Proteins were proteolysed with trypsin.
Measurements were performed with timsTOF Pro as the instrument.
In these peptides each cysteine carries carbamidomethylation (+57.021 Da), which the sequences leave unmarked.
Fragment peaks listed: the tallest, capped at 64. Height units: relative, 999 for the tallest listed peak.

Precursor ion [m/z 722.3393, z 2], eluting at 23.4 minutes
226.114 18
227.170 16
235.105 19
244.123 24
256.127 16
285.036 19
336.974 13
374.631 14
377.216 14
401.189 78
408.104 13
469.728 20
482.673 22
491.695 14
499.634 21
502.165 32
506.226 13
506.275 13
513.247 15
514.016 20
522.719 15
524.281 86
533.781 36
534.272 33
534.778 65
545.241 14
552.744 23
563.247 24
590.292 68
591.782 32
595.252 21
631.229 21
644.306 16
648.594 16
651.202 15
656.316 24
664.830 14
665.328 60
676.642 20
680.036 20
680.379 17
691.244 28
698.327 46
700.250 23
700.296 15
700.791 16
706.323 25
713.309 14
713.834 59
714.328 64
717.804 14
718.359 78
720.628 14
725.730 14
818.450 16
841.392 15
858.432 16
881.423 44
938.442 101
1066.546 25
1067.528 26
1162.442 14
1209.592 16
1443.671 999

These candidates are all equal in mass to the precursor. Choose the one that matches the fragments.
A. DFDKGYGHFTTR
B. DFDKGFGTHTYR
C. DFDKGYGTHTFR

Select A (DFDKGYGHFTTR). Matches (b and y ions) = 11 for A, 8 for B and 9 for C.

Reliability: 99%
Matched peaks: 1443.671 precursor, 938.442 y(8), 524.281 y(4), 718.359 y(6), 713.834 precursor-NH3++, 881.423 y(7), 533.781 y(9)++, 1066.546 y(9), 563.247 b(5), 656.316 y(11)-NH3++, 469.728 y(8)++, 235.105 a(2), 644.306 y(5)-NH3, 545.241 b(5)-H2O, 377.216 y(3), 664.830 y(11)++, 506.226 b(4), 506.275 y(4)-H2O